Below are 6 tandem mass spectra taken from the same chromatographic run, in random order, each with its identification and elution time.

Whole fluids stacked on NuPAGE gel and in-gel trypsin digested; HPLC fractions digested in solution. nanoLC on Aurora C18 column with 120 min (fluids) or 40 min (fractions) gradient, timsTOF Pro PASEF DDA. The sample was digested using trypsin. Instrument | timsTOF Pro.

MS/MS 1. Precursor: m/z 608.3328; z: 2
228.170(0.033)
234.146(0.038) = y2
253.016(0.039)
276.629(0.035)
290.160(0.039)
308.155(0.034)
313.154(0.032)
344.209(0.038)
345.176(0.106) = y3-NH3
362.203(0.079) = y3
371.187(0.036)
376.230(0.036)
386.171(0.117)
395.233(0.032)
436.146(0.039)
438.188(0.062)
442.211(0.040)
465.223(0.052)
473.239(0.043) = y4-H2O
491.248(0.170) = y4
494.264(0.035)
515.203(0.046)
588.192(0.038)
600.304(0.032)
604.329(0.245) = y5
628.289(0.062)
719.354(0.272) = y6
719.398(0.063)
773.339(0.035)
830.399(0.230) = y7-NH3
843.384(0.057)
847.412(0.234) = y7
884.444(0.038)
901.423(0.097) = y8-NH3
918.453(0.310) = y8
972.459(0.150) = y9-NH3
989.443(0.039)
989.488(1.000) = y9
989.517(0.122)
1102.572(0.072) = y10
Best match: IIAAQDIEQSK
Confidence: confident
Recorded at 30.4 min

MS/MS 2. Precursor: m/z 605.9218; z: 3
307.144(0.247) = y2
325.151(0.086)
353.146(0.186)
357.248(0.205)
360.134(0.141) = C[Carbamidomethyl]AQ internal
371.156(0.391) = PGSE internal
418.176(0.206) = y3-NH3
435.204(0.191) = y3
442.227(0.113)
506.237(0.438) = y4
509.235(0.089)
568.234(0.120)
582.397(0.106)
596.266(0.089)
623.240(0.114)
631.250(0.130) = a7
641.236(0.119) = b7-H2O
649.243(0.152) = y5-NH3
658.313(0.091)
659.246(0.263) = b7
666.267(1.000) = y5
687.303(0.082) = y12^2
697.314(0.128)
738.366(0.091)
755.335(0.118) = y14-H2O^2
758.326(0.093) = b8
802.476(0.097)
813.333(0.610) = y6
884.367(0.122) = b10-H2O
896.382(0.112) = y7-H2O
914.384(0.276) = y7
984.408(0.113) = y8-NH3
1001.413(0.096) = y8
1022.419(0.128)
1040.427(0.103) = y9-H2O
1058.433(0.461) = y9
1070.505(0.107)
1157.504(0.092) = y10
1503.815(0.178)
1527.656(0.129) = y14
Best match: GC[Carbamidomethyl]APGSEVGSTFC[Carbamidomethyl]AQC[Carbamidomethyl]K
Confidence: confident
Recorded at 34.9 min

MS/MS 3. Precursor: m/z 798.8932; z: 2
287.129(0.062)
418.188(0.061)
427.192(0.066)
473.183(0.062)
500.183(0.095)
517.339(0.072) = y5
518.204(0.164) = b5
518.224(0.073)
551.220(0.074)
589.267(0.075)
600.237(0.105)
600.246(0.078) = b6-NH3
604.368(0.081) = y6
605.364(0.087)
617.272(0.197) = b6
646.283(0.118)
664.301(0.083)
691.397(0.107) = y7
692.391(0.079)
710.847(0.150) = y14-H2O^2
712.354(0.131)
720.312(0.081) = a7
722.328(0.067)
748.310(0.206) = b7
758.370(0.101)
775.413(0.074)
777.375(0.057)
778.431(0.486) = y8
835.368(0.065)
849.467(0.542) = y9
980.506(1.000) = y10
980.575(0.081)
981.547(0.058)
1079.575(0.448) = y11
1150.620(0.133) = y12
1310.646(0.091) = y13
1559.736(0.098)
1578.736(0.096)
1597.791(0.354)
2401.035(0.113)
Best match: ASQC[Carbamidomethyl]AVMASSSSILGK
Confidence: confident
Recorded at 47.4 min

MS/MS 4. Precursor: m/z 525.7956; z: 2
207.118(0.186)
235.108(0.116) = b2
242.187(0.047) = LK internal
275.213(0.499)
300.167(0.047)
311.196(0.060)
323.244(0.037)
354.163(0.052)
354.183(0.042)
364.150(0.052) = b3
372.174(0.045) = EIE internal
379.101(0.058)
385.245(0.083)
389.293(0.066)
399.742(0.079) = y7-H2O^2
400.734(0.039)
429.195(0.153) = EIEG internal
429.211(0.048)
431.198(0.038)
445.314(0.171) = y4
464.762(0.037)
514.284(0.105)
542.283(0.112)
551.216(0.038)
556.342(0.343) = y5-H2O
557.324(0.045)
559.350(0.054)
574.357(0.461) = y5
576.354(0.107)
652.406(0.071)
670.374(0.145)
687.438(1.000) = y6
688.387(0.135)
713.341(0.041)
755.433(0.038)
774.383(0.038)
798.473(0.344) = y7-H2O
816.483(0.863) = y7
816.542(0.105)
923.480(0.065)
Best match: SFEIEGLKK
Confidence: confident
Recorded at 32.6 min

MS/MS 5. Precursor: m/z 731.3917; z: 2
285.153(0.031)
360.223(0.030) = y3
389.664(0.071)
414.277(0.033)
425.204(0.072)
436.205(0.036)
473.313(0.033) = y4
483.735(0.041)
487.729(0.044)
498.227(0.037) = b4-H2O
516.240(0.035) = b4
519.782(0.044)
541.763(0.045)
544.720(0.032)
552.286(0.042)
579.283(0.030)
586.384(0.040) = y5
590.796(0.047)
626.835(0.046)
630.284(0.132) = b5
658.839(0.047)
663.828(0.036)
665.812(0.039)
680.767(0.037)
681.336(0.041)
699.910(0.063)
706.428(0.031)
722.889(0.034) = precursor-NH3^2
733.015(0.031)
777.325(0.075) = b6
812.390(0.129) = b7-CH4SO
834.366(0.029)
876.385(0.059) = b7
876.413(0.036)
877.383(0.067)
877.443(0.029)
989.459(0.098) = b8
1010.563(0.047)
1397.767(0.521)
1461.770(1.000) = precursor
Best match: REETNM[Oxidation]VIINVK
Confidence: confident
Recorded at 27.5 min

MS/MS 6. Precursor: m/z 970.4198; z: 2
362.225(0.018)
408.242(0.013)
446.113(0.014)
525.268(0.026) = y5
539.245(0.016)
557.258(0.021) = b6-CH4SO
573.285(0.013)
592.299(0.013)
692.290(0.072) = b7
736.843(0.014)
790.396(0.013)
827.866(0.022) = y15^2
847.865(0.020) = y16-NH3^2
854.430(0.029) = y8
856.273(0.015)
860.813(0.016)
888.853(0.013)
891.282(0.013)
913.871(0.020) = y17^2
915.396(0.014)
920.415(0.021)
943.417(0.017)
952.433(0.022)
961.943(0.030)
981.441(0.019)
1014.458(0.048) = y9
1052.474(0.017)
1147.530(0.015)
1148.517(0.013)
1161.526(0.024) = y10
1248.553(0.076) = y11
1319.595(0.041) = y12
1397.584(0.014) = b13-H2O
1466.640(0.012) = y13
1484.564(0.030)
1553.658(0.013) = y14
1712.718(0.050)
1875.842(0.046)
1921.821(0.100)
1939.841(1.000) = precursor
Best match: LDGTSM[Oxidation]ASFC[Carbamidomethyl]DLTYGGTK
Confidence: confident
Recorded at 56.6 min